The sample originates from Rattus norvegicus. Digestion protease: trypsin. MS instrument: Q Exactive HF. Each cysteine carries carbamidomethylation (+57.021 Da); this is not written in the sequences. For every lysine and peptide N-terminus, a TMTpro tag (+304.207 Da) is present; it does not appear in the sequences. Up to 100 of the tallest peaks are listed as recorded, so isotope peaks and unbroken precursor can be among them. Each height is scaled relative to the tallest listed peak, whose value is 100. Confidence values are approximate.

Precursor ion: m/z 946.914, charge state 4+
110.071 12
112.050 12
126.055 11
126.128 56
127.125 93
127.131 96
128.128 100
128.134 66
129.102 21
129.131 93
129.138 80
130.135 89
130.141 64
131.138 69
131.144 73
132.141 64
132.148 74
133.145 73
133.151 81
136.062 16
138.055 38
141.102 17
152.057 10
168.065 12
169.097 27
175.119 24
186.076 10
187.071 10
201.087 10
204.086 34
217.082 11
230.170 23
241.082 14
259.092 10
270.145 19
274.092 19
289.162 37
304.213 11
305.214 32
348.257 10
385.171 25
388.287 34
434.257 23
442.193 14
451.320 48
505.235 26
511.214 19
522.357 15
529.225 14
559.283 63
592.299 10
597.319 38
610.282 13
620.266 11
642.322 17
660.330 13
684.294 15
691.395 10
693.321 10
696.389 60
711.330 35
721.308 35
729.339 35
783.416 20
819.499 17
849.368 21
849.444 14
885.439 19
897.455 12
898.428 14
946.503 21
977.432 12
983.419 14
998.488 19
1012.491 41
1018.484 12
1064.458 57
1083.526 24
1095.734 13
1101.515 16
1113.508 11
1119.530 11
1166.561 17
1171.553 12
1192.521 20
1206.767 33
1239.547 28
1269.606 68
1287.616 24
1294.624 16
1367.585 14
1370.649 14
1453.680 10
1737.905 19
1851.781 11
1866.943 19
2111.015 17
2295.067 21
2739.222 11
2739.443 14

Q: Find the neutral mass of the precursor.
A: Neutral mass = 4 × (m/z − 1.00728) = 3783.627 Da.

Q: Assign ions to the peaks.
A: y1 at 175.119, y3 at 289.162, y5 at 505.235, y6 at 620.266, y7 at 721.308, y8 at 849.368, y9 at 977.432, y10 at 1064.458, y11 at 1192.521, y13 at 1737.905, y14 at 1866.943, y15(2+) at 998.488, y16 at 2111.015, b1 at 434.257, b2 at 597.319, b3 at 696.389, b4 at 783.416, b5 at 897.455, b6 at 1012.491, b7 at 1083.526, y18-H3PO4 at 2295.067, b8-H3PO4 at 1166.561, b9-H3PO4 at 1294.624, int. EEK at 691.395, intact tag at 305.214, reporter at 126.128, reporter at 127.125, reporter at 127.131, reporter at 128.128, reporter at 128.134, reporter at 129.131, reporter at 129.138, reporter at 130.135, reporter at 130.141, reporter at 131.138, reporter at 131.144, reporter at 132.141, reporter at 132.148, reporter at 133.145, reporter at 133.151

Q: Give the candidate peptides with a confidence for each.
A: EYVSNDAT[+79.9663]QS[+79.9663]DDEEKLQSQQTDTDGGR
Confidence: very high, 99%
Competing matches: nothing close

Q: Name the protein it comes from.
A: WD repeat-containing protein 44 (Wdr44, Q9R037), residues 389 to 415.

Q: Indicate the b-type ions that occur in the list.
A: b1, b2, b3, b4, b5, b6 and b7.